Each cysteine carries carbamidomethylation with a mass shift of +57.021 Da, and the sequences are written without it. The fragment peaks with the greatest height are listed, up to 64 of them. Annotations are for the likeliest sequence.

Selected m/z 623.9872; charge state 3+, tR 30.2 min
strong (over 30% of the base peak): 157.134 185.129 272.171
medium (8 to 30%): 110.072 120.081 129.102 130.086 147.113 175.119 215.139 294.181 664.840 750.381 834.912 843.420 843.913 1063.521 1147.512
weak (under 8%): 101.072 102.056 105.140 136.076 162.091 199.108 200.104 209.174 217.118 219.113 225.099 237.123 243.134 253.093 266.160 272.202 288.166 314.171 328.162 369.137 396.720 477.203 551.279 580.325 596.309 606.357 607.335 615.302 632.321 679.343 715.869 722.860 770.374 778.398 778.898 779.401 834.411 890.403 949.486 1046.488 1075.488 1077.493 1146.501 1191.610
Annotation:
101.072 imm Q
102.056 imm E
110.072 imm H
120.081 imm F
129.102 y1-H2O
130.086 y1-NH3
147.113 y1
157.134 a2
185.129 b2
200.104 int. AQ
215.139 int. LE-CO
225.099 int. DH-CO
243.134 int. LE
253.093 int. DH
266.160 int. HK
294.181 y2
314.171 b3
328.162 int. QAQ
551.279 y4
596.309 b11²⁺
664.840 y11²⁺
679.343 b6
715.869 b13-NH3²⁺
750.381 y6
770.374 y13-NH3²⁺
778.898 y13²⁺
779.401 y13²⁺ M+1
834.411 y14-H2O²⁺
834.912 y14-NH3²⁺
843.420 y14²⁺
949.486 y8
1046.488 y9-NH3
1063.521 y9
1191.610 b11
What it could be: {"ALELDHKNAQAQQEFK": "99%"}
Mods: none
Theoretical neutral mass: 1868.9381 Da
Error: +0.9 ppm
Explained intensity: 66%
Cleavages seen: 11 of 15
Protein: DnaJ homolog subfamily C member 7 (DNAJC7, Q99615)
Residues whose order the peaks leave open: A1-L2, L4-D5, A9-Q10, Q13-E14

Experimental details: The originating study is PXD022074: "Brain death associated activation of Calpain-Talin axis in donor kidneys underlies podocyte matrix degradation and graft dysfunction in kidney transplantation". The sample was obtained from Homo sapiens. Sample conditions: run type: fraction series; material: kidney cortex biopsy, pooled; fraction: gel slice 12. Protease: trypsin. The data come from Q Exactive HF.